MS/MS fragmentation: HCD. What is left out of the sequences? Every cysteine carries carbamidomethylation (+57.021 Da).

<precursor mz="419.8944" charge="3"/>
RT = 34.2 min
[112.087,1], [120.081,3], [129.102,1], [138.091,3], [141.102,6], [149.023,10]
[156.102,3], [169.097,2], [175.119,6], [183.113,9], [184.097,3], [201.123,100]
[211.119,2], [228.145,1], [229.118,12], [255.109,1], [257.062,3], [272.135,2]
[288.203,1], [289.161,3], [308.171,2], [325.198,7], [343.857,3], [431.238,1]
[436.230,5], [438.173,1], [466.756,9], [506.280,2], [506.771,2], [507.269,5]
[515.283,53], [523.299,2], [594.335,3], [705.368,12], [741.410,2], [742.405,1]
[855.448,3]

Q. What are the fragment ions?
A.
201.123 a2
515.283 y9 2+
705.368 y6
229.118 b2
466.756 y8 2+
325.198 int(PAR)
141.102 int(PA-CO)
175.119 y1
436.230 y3
507.269 y4
343.857 y9 3+
120.081 imm(F)
289.161 y2
594.335 int(PARPTA)
506.771 y9-NH3 2+
272.135 y2-NH3
169.097 int(PA)
506.280 y9-H2O 2+
523.299 int(PARPT)
112.087 imm(R-NH3)
431.238 y7 2+
228.145 int(AR)

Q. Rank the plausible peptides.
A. DLPARPTAFNR
Certainty: 0.99